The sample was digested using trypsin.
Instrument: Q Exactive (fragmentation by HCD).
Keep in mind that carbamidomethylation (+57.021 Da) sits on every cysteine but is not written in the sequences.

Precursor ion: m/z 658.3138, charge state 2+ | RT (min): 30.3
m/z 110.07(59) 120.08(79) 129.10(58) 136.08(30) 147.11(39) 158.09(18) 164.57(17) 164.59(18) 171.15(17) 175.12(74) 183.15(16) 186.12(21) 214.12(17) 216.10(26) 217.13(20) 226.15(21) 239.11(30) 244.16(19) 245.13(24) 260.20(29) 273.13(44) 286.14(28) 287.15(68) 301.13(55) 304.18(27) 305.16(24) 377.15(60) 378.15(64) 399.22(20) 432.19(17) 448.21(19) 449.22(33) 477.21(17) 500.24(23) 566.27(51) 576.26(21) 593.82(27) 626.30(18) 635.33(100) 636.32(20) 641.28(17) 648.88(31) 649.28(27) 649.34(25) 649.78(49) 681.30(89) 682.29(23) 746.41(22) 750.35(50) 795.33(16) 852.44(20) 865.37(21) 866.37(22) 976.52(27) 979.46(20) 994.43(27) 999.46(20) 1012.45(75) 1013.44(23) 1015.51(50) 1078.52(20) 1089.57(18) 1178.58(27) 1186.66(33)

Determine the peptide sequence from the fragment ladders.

The precursor sits at m/z 658.3138 with charge 2+, so the neutral mass is 1314.613 Da.

y series, read from the C-terminus, beginning at water plus a proton (19.018):
y1 175.12: +156.10 = R
y? 635.33: +460.21 = a gap that this step does not resolve
y? 750.35: +115.02 = D
y? 865.37: +115.02 = D
y? 1012.45: +147.08 = F
End of the y ladder to MH+: 303.17 = a gap that could be F + R

b ions, from the N-terminus, starting at a proton (1.007):
b2 304.18: +303.17 = a gap that could be F + R
b4 566.27: +262.09 = a gap that could be D + F, or M + M
b5 681.30: +115.03 = D
b6 795.33: +114.03 = N
b7 866.37: +71.04 = A
b8 994.43: +128.06 = Q
Between the last b ion and the whole peptide (MH+ - H2O): 303.18 = a gap that could be F + R

Given the precursor mass, the b ion at 994.43 and the y ion at 175.12 break bonds that are 147.08 apart: F

What the steps support is [gap 303.17]FDDNAQFR; they leave the rest open.

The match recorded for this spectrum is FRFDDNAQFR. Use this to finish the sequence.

FR weighs 303.170, for the gap of 303.17.
The whole peptide comes to 1314.611 Da, against 1314.613 measured.

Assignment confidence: very high, 99%
Peaks accounted for:
- 120.08: imm(F)
- 158.09: y1-NH3
- 175.12: y1
- 287.15: b2-NH3
- 304.18: b2
- 305.16: y2-NH3
- 566.27: b4
- 576.26: y9-NH3^2
- 635.33: y5
- 681.30: b5
- 750.35: y6
- 795.33: b6
- 865.37: y7
- 866.37: b7
- 994.43: b8
- 1012.45: y8